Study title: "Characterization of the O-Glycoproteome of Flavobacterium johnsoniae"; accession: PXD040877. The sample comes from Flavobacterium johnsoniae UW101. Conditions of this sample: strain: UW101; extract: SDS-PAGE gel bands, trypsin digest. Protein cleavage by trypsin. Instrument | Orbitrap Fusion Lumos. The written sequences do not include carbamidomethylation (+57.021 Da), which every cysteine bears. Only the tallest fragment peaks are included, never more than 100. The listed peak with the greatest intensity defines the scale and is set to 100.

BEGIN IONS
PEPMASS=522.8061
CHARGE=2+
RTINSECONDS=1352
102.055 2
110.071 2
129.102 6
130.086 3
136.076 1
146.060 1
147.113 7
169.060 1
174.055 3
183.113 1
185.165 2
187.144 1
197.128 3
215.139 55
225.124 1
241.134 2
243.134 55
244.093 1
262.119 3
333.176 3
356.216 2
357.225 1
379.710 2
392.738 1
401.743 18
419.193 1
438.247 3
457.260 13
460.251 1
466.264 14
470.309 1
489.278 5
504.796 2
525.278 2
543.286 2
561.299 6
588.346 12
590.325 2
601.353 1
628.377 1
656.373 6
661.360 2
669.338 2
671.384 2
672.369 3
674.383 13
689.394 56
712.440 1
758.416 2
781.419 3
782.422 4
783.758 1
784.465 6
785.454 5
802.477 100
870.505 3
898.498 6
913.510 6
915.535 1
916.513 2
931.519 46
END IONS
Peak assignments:
102.055 imm(E)
129.102 y1-H2O
130.086 y1-NH3
147.113 y1
215.139 a2
225.124 b2-H2O
243.134 b2
333.176 y3
356.216 b3
357.225 int. TVR
392.738 y7-H2O++
401.743 y7++
466.264 y8++
470.309 int. ITVR
489.278 y4
588.346 y5
671.384 y6-H2O
672.369 y6-NH3
689.394 y6
712.440 b6
784.465 y7-H2O
785.454 y7-NH3
802.477 y7
870.505 a8
898.498 b8
913.510 y8-H2O
931.519 y8
Candidate sequences:
1. IEITVRGEK (prob. 99%)
Mods: none
Formula: C45H81N13O15
Monoisotopic mass: 1043.5975 Da
Matched intensity: 82%
Bonds covered: 7 of 8
Species: Flavobacterium johnsoniae
Residues whose order the peaks leave open: G7-E8